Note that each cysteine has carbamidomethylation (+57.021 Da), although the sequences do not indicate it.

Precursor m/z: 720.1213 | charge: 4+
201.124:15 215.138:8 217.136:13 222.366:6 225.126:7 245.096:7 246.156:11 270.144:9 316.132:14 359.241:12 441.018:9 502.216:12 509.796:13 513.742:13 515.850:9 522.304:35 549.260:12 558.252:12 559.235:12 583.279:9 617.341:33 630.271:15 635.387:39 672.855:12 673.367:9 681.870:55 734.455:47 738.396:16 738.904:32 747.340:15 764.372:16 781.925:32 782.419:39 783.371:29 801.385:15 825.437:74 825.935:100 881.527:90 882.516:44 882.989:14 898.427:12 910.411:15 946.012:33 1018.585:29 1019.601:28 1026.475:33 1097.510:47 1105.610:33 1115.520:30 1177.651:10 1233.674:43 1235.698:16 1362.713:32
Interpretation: EDLKPM[Oxidation]AWGALSSLEGASHFVIYLAR [toss-up] / EDLKPM[Oxidation]AWGAISSLEGASHFVIYLAR [long shot]
Leucine and isoleucine cannot be told apart here.
Observed mass: 2876.456 Da
Peak annotations under the best match: 825.935 y15 2+ isotope; 881.527 y7; 825.437 y15 2+; 681.870 y12 2+; 734.455 y6; 1097.510 b10-H2O; 1233.674 y11; 635.387 y5; 522.304 y4; 1026.475 b9-H2O; 1105.610 y9; 617.341 y11 2+; 946.012 y18 2+; 781.925 y14 2+; 1362.713 y12; 1115.520 b10; 1018.585 y8; 783.371 b7-H2O; 738.396 y13 2+; 630.271 internal-PM[Oxidation]AWGA; 201.124 internal-LS; 801.385 b7; 316.132 internal-PM[Oxidation]A; 509.796 y8 2+; 513.742 b9-H2O 2+; 502.216 internal-PM[Oxidation]AW; 359.241 y3; 559.235 internal-PM[Oxidation]AWG; 672.855 y12-H2O 2+; 549.260 b10-H2O 2+; 246.156 y2; 245.096 internal-PM[Oxidation]

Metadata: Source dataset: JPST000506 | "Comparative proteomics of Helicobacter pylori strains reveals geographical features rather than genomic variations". Recorded for this sample: organism: Helicobacter pylori. Proteolysis: trypsin.